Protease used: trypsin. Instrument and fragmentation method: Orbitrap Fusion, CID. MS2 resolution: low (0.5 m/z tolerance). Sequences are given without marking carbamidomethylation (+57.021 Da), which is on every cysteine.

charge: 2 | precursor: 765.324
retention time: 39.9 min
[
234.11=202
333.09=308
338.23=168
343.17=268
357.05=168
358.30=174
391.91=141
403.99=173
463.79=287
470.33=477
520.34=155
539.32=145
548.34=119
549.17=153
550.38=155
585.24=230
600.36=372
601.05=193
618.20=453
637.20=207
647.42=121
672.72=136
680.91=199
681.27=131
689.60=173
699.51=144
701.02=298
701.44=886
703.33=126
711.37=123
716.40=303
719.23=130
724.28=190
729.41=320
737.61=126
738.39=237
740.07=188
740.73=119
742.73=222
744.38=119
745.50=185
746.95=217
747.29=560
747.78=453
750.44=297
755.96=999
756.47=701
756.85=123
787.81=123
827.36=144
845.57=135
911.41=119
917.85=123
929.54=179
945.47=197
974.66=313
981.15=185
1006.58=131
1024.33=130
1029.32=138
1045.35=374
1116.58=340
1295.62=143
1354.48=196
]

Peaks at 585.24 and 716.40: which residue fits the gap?
The two peaks differ by 131.16; this matches methionine (M), residue mass 131.04.

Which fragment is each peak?
y3 333.09
y4 470.33
y5 585.24
y6 716.40
y7 845.57
y8 974.66
y9 1045.35
y10 1116.58
y12^2+ 681.27
b9 945.47
y7-H2O 827.36
b6-NH3 539.32
precursor-H2O^2+ 755.96

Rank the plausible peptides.
APNMAAEEMDHASR
Confidence: 0.99

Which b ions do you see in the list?
b9.

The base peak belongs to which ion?
m/z 755.96 = precursor-H2O^2+; the whole peptide after loss of water.

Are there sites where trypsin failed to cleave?
Count: 0.